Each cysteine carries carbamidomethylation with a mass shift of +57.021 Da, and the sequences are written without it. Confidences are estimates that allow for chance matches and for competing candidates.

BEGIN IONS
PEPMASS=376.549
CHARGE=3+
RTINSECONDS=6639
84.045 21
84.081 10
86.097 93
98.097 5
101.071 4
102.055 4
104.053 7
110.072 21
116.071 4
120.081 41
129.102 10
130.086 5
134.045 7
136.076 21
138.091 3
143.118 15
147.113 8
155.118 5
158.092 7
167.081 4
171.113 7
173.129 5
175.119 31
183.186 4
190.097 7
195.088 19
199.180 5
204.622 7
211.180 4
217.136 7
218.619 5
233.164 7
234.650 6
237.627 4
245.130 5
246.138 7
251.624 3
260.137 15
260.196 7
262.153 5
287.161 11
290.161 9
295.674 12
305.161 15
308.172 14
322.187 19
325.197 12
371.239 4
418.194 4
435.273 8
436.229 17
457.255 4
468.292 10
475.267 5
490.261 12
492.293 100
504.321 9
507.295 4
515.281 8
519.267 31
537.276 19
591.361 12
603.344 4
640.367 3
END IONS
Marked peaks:
492.293	y4+
86.097	L/I immonium
120.081	F immonium
175.119	y1+
519.267	b5-H2O+
84.045	Q-NH3 immonium
110.072	H immonium
537.276	b5+
195.088	b2+
322.187	y2+
436.229	b4+
305.161	y2-NH3+
143.118	internal GL-CO
260.137	b5-H2O++
308.172	b3+
591.361	y5+
290.161	b3-H2O+
435.273	y3+
158.092	y1-NH3+
171.113	internal GL
475.267	y4-NH3+
218.619	b4++
101.071	Q immonium
Matches: {"HGLQTVGIFR": "99%"}
PTMs: none
Calculated mass: 1126.6247 Da
Explained intensity: 66%
Protein match: Rho GTPase-activating protein 6 (ARHGAP6, O43182)
Protein positions: 424-433
Observed mass: 1126.625 Da
Residues the ladder does not order: H1-G2

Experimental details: Sample origin: Homo sapiens. Recorded for this sample: material: peripheral blood mononuclear cell nuclear extract; treatment: none (nuclear proteome); extract: nuclear extract, FASP digest; method: label-free, SAX fractionation; fraction: SAX pH 11. Proteins were cut into peptides with trypsin. These are HCD spectra.